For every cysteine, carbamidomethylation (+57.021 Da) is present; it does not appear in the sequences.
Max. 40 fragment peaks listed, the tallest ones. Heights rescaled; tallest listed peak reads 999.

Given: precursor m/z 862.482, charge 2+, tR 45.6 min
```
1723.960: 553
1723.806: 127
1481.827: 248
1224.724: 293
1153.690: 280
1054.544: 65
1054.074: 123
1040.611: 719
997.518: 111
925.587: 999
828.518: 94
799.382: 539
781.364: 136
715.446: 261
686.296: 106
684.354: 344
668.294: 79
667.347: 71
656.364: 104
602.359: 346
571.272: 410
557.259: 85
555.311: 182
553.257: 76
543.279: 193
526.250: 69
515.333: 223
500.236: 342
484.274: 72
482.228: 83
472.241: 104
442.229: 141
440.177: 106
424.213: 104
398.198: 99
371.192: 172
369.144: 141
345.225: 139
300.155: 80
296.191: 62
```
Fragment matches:
345.23 → y_3
515.33 → y_5
602.36 → y_6
715.45 → y_7
828.52 → y_8
925.59 → y_9
1040.61 → y_10
1153.69 → y_11
1224.72 → y_12
1481.83 → y_15
500.24 → b_5
571.27 → b_6
684.35 → b_7
799.38 → b_8
482.23 → b_5-H2O
553.26 → b_6-H2O
781.36 → b_8-H2O
472.24 → a_5
543.28 → a_6
656.36 → a_7
1723.96 → parent
300.16 → internal-ALD
371.19 → internal-AALD
Rank 1: LEEGAALDPILSGLVAR
Est. probability: 0.99
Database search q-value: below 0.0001
Precursor neutral mass: 1722.949 Da

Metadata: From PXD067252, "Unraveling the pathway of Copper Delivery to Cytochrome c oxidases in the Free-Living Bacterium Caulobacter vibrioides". Biological source: Caulobacter vibrioides NA1000. Conditions of this sample: strain: NA1000; material: whole cells. Protease for the digest: trypsin. Instrument of acquisition: timsTOF Pro.